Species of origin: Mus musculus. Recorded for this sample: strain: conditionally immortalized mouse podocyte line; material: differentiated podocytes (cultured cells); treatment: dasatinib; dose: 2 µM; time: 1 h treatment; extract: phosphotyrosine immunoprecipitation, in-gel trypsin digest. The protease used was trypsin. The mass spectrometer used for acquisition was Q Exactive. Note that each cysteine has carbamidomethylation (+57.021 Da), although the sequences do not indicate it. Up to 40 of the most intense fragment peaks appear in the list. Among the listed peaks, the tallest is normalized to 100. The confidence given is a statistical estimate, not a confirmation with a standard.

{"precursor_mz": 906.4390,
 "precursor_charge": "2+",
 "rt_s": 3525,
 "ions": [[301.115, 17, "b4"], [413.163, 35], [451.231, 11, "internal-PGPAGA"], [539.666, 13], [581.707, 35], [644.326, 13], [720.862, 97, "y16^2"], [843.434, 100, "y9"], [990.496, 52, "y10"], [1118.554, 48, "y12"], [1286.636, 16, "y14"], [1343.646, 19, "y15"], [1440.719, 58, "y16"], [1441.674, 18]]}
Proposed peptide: GGADAPGPAGAFPASAASSPR (high, 90%)
Modifications: none
Monoisotopic mass: 1810.8598 Da
Error: +2.0 ppm
Intensity explained: 79%
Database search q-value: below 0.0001
From protein: Growth arrest-specific protein 1 (Gas1, Q01721)
Position in protein: 79-99
Protein's organism: Mus musculus
Measured neutral mass: 1810.863 Da